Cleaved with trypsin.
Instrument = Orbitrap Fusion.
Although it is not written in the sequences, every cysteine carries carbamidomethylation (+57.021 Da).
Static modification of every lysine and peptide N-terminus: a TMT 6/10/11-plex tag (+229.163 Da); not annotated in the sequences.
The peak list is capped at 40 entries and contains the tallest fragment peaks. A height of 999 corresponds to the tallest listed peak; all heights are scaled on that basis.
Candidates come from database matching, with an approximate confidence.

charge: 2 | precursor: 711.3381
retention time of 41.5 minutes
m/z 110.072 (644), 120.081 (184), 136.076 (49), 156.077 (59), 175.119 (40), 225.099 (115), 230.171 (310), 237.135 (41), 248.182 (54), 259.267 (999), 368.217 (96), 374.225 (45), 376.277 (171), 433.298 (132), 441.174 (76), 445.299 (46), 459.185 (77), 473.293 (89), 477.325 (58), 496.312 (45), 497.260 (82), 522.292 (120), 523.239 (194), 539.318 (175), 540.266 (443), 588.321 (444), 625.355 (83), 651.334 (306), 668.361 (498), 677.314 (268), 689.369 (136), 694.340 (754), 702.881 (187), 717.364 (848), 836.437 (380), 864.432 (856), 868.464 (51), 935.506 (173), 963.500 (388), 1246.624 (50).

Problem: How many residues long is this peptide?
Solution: 11 amino acid residues.

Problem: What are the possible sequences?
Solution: SGVDEFVHSES (confidence 99%)

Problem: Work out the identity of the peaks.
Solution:
y4 459.185
b2 374.225
b3 473.293
b4 588.321
b5 717.364
b6 864.432
b7 963.500
y4-H2O 441.174
a3 445.299
a5 689.369
a6 836.437
a7 935.506
imm. H 110.072
imm. F 120.081
tag ion 230.171

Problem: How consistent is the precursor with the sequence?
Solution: Since the calculated m/z is 711.3409, the error works out to -4.0 ppm.